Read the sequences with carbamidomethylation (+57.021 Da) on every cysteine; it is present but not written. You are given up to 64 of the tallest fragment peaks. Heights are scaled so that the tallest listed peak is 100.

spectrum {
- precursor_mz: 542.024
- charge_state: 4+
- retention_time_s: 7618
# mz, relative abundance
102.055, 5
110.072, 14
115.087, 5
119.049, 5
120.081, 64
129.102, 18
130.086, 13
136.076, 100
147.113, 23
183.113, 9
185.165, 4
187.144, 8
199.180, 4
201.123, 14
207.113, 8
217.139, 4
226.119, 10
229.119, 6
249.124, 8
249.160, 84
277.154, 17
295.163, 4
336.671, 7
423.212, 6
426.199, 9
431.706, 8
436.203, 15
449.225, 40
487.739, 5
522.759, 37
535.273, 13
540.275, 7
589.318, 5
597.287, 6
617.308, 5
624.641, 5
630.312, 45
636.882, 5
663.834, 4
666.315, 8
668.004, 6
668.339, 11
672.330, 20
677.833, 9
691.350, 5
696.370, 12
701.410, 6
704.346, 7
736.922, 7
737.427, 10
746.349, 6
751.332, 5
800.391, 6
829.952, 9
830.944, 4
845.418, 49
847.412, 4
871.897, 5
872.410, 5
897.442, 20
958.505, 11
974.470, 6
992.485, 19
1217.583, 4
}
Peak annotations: 147.113 y1; 436.203 y4; 535.273 y5; 672.330 y6; 336.671 y6²⁺; 800.391 y7; 897.442 y8; 449.225 y8²⁺; 522.759 y9²⁺; 597.287 y15³⁺; 630.312 y16³⁺; 668.004 y17³⁺; 277.154 b2; 129.102 y1-H2O; 130.086 y1-NH3; 249.160 a2; 201.123 internal VE-CO; 226.119 internal PQ; 229.119 internal VE; 102.055 Imm-E; 110.072 Imm-H; 120.081 Imm-F; 136.076 Imm-Y; 668.339 y17³⁺ 13C
First choice: YIVERTMLDFPQHVSSDK (0.99)
Modified residues: none
Calculated mass: 2164.0623 Da
Intensity explained: 66%
Backbone bonds with an ion: 10 of 17
Protein match: Neurolysin, mitochondrial (NLN, Q9BYT8)
Protein positions: 99-116
Organism: Homo sapiens
Observed mass: 2164.067 Da

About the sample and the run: The origin of the sample is Homo sapiens. Recorded for this sample: material: colorectal tissue, microdissected cells (FFPE); clinical group: adenoma. Cleavage enzyme: trypsin. Peptides were fragmented with HCD.